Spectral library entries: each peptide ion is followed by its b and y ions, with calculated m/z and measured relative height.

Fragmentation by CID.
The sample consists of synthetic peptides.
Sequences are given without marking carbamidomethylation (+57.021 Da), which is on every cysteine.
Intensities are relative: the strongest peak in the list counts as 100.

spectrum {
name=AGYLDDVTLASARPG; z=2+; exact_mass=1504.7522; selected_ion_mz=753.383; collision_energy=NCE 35
mz           Height       ion
--------------------------------------
292.13       2            b3+
329.19       10           y3+
400.23       10           y4+
405.21       3            b4+
436.25       2            y9++
487.26       47           y5+
493.77       1            y10++
520.24       5            b5+
558.30       27           y6+
635.27       6            b6+
667.34       100          b13++
671.38       11           y7+
689.35       5            y13++
715.87       7            b14++
717.86       4            y14++
734.34       17           b7+
772.43       24           y8+
835.38       6            b8+
871.50       6            y9+
948.47       16           b9+
986.53       8            y10+
1019.50      27           b10+
1101.55      10           y11+
1106.54      8            b11+
1177.57      5            b12+
1214.64      3            y12+
1333.67      59           b13+
}

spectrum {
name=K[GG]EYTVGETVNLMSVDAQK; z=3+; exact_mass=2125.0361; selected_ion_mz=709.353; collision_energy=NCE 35
mz           Height       ion
--------------------------------------
268.13       1            b3++
275.17       4            y2+
280.66       1            y5++
324.17       1            y6++
346.21       11           y3+
368.19       2            b5++
372.19       5            b2+
389.69       3            y7++
396.70       2            b6++
446.23       4            y8++
461.24       61           y4+
503.26       13           y9++
511.74       12           b8++
535.25       6            b3+
552.79       55           y10++
560.30       29           y5+
561.28       21           b9++
603.31       9            y11++
618.30       23           b10++
636.30       11           b4+
647.34       80           y6+
667.83       6            y12++
674.84       100          b11++
696.35       10           y13++
735.37       17           b5+
740.36       42           b12++
745.88       7            y14++
778.38       92           y7+
783.88       34           b13++
792.39       6            b6+
796.40       5            y15++
833.41       43           b14++
877.94       5            y16++
890.92       16           b15++
891.46       34           y8+
921.43       16           b7+
926.44       9            b16++
942.46       8            y17++
990.47       28           b17++
1005.50      53           y9+
1022.48      10           b8+
1104.57      5            y10+
1121.55      11           b9+
1205.62      1            y11+
1235.59      3            b10+
1348.67      2            b11+
}

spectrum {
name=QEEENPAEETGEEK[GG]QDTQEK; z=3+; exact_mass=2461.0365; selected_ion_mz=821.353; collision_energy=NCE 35
mz           Height       ion
--------------------------------------
258.11       2            b2+
276.16       2            y2+
387.15       2            b3+
404.21       2            y3+
495.75       5            y7++
505.26       11           y4+
560.27       2            y8++
620.29       11           y5+
624.79       2            y9++
630.24       2            b5+
653.30       10           y10++
703.82       8            y11++
727.29       1            b6+
748.35       8            y6+
768.34       16           y12++
798.33       2            b7+
832.87       4            y13++
868.38       3            y14++
916.91       100          y15++
973.93       22           y16++
990.49       3            y7+
1029.92      5            b17++
1038.45      14           y17++
1102.97      14           y18++
1119.53      2            y8+
1158.47      2            b19++
1167.50      2            y19++
1305.59      1            y10+
1406.64      1            y11+
1535.68      1            y12+
}

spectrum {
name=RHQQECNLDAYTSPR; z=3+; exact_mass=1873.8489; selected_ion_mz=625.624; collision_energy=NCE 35
mz           Height       ion
--------------------------------------
211.62       2            b3++
272.17       5            y2+
275.65       3            b4++
294.17       7            b2+
340.17       5            b5++
359.20       14           y3+
405.19       3            y7++
420.18       5            b6++
422.23       10           b3+
460.25       34           y4+
461.74       10           y8++
477.20       36           b7++
518.76       5            y9++
533.75       73           b8++
550.28       17           b4+
591.26       100          b9++
598.77       34           y10++
663.29       5            y11++
679.33       14           b5+
694.35       46           y6+
708.31       36           b11++
727.32       8            y12++
758.83       22           b12++
791.35       10           y13++
802.35       8            b13++
809.38       56           y7+
839.36       5            b6+
850.88       7            b14++
922.46       8            y8+
953.40       5            b7+
1036.51      7            y9+
}

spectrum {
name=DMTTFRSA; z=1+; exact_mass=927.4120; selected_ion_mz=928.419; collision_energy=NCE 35
mz           Height       ion
--------------------------------------
480.26       1            y4+
581.30       1            y5+
682.35       2            y6+
752.34       11           b6+
813.39       100          y7+
839.37       10           b7+
}

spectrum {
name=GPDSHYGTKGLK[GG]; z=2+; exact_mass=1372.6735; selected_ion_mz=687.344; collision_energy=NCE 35
mz           Height       ion
--------------------------------------
261.16       60           y1+
270.11       6            b3+
329.14       2            b6++
357.14       5            b4+
357.65       1            b7++
374.24       13           y2+
431.26       34           y3+
440.75       1            y7++
472.22       1            b9++
494.20       46           b5+
500.73       3            b10++
509.28       20           y8++
552.79       73           y9++
557.27       10           b11++
559.36       22           y4+
610.31       17           y10++
657.26       73           b6+
658.83       47           y11++
660.40       28           y5+
714.28       10           b7+
717.43       88           y6+
815.33       17           b8+
880.49       100          y7+
943.43       42           b9+
1000.45      8            b10+
1017.55      25           y8+
1104.58      10           y9+
1113.53      87           b11+
1219.61      5            y10+
}

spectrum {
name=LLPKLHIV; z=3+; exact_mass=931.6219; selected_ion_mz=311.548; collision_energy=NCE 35
mz           Height       ion
--------------------------------------
227.18       14           b2+
353.73       100          y6++
410.28       8            y7++
}

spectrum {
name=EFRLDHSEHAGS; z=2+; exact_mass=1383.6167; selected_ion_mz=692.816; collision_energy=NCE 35
mz           Height       ion
--------------------------------------
362.65       1            y7++
371.17       15           y4+
433.22       4            b3+
443.21       2            b7++
476.71       2            y9++
500.21       12           y5+
507.74       2            b8++
546.30       8            b4+
554.76       8            y10++
576.27       84           b9++
587.24       54           y6+
611.78       89           b10++
628.29       63           y11++
640.29       100          b11++
661.33       63           b5+
724.30       38           y7+
798.39       16           b6+
839.33       3            y8+
885.42       13           b7+
952.41       3            y9+
1014.46      27           b8+
1151.52      2            b9+
}

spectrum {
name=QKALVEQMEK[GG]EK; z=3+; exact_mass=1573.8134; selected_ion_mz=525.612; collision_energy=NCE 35
mz           Height       ion
--------------------------------------
257.16       2            b2+
259.65       4            y3++
276.16       15           y2+
324.17       5            y4++
335.20       5            b6++
389.69       53           y5++
399.23       12           b7++
441.28       11           b4+
453.72       32           y6++
464.75       14           b8++
518.29       61           y3+
540.35       4            b5+
567.78       28           y8++
624.32       9            y9++
647.34       100          y4+
650.34       11           b10++
659.84       37           y10++
669.39       14           b6+
714.86       12           b11++
723.88       6            y11++
778.38       82           y5+
797.45       7            b7+
906.43       16           y6+
1035.48      2            y7+
}

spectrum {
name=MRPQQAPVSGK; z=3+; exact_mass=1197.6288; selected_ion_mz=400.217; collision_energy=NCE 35
mz           Height       ion
--------------------------------------
244.15       15           y5++
257.13       1            b4++
279.67       2            y6++
288.15       3            b2+
291.17       2            y3+
321.16       26           b5++
343.70       4            y7++
356.68       100          b6++
390.23       1            y4+
456.25       10           y9++
487.29       60           y5+
513.26       6            b4+
534.30       4            y10++
558.32       10           y6+
641.32       3            b5+
686.38       1            y7+
712.36       4            b6+
}

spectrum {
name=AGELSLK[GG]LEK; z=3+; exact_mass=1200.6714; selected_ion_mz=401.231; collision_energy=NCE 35
mz           Height       ion
--------------------------------------
129.07       14           b2+
147.11       10           y1+
258.11       18           b3+
276.16       18           y2+
316.19       18           y4++
371.19       14           b4+
372.73       18           y5++
389.24       45           y3+
407.23       4            b7++
416.25       33           y6++
458.22       7            b5+
463.77       9            b8++
472.79       38           y7++
528.29       37           b9++
537.31       38           y8++
565.82       100          y9++
571.31       7            b6+
631.38       18           y4+
744.46       4            y5+
813.45       3            b7+
831.49       4            y6+
}

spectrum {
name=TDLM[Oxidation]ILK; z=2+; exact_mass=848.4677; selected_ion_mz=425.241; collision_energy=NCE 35
mz           Height       ion
--------------------------------------
147.11       15           y1+
217.08       38           b2+
260.20       10           y2+
317.20       4            y5++
330.17       5            b3+
373.28       10           y3+
374.72       4            y6++
477.20       6            b4+
520.32       21           y4+
590.29       9            b5+
633.40       100          y5+
703.37       20           b6+
748.43       13           y6+
}

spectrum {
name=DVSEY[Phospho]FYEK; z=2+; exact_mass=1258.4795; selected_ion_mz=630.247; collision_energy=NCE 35
mz           Height       ion
--------------------------------------
215.10       13           b2+
276.16       2            y2+
302.13       4            b3+
431.18       2            b4+
439.22       4            y3+
523.20       100          y7++
572.73       5            y8++
586.29       8            y4+
674.21       3            b5+
821.28       2            b6+
829.32       23           y5+
958.36       14           y6+
984.34       3            b7+
1045.39      91           y7+
1113.38      4            b8+
}